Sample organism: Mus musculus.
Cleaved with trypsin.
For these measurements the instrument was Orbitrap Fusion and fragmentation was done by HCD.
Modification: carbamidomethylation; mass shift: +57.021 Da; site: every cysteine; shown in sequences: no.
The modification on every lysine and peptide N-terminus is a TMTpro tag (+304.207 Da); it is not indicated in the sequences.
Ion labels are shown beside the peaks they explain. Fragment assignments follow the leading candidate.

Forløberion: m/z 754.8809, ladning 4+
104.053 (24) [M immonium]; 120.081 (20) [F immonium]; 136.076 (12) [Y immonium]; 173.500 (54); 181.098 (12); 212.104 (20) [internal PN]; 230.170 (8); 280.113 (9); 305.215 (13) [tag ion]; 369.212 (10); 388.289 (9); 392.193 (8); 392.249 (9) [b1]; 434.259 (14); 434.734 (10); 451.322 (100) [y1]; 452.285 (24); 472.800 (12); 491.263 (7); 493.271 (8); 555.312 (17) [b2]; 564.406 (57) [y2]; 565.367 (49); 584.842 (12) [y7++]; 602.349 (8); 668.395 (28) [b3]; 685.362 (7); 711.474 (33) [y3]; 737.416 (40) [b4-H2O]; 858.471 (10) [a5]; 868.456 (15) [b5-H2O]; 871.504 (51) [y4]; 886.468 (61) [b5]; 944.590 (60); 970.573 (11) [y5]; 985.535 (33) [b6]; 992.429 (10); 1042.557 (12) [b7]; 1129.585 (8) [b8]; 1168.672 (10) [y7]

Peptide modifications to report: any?
No modification to report.

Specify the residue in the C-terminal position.
Residue: lysine (K).

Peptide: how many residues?
Residues: 21.

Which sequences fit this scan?
SYLSMVGSCCTSPNPTVCFLK (99%)

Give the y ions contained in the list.
y1, y2, y3, y4, y5 and y7.

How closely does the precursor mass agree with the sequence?
We calculate m/z 754.8779, so the error is +4.0 ppm.

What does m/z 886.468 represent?
m/z 886.468 is due to b5, that is, the first 5 residues (SYLSM), charge 1+.

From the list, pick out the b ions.
b1, b2, b3, b5, b6, b7 and b8.